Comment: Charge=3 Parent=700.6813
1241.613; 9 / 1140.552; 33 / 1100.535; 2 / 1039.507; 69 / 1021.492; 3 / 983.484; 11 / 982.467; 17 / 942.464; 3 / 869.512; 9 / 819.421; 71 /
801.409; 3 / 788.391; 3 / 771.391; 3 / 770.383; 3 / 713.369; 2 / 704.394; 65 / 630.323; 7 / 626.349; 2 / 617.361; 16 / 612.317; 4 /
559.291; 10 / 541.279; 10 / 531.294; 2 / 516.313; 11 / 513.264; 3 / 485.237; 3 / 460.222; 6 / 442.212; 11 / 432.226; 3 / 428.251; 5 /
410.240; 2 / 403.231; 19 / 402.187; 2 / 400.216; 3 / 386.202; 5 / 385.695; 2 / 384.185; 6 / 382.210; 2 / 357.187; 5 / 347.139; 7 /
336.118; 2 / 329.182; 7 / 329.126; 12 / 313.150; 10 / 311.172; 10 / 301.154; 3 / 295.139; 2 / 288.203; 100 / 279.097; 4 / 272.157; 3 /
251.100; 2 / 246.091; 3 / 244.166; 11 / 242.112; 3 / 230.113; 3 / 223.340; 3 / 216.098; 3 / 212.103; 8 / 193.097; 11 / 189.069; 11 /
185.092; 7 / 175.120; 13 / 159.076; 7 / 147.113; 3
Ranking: {"MGGTLVATGATTGYDSTIDLR": "99%"}
Elemental formula: C88H146N24O33S
Theoretical neutral mass: 2099.0205 Da
Mass error: +0.8 ppm
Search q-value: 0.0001
Observed mass: 2099.022 Da
Peak labels: int(GT) (159.076), y1 (175.120), b2 (189.069), int(ATG-H2O) (212.103), int(GGT) (216.098), int(ATG) (230.113), b3 (246.091), int(YD-CO) (251.100), int(YD) (279.097), y2 (288.203), b4-H2O (329.126), int(GGTL) (329.182), int(GYD) (336.118), b4 (347.139), y3-NH3 (386.202), y3 (403.231), a5 (432.226), b5-H2O (442.212), b5 (460.222), y4 (516.313), a6 (531.294), b6-H2O (541.279), b6 (559.291), b7-H2O (612.317), y5 (617.361), b7 (630.323), y6 (704.394), b8-H2O (713.369), b9-H2O (770.383), b9 (788.391), y7-H2O (801.409), y7 (819.421), b11-H2O (942.464), y9-H2O (1021.492), y9 (1039.507), b13-H2O (1100.535), y10 (1140.552)

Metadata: The sample analysed here came from Nitrososphaera viennensis EN76. Enzyme used for proteolysis: trypsin. The instrument in this experiment was Q Exactive Plus. These are deconvoluted peaks, so an ion of higher charge, the precursor included, can appear at its 1+ m/z.